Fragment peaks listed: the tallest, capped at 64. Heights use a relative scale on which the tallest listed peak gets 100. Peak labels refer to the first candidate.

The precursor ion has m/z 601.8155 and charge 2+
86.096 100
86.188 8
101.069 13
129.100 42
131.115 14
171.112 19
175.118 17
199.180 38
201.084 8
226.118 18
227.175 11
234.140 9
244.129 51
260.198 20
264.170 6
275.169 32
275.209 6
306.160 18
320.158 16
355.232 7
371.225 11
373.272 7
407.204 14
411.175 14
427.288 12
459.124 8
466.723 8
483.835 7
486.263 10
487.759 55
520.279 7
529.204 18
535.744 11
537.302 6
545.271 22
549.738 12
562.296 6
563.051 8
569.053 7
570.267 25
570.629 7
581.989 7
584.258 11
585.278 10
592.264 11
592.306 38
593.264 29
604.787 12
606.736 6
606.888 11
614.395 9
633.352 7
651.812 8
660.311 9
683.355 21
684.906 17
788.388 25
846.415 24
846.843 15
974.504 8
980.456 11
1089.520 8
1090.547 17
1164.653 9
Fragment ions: 86.096 imm(L/I); 175.118 y1; 306.160 y2; 407.204 y3; 487.759 y7^2+; 520.279 b4; 545.271 y8^2+; 570.267 y4; 633.352 b5; 683.355 y5; 846.415 y6; 974.504 y7; 1089.520 y8
Match: IDKYLYTMR, confident
Mods: none; Molecular formula: C55H87N13O15S; Error: -0.1 ppm; Source protein: hexokinase (HK1, A0A5F5PLX4); Position in protein: 43-51

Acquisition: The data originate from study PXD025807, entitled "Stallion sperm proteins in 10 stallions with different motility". This one is from Equus caballus. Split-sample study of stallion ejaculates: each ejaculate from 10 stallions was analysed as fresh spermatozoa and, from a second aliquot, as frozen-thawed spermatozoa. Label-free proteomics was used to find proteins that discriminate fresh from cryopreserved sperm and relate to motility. The sample: material: spermatozoa; method: reversed-phase UHPLC, positive ESI, Q-TOF, auto MS/MS, label-free. Digest: trypsin. For these spectra the fragmentation method was CID.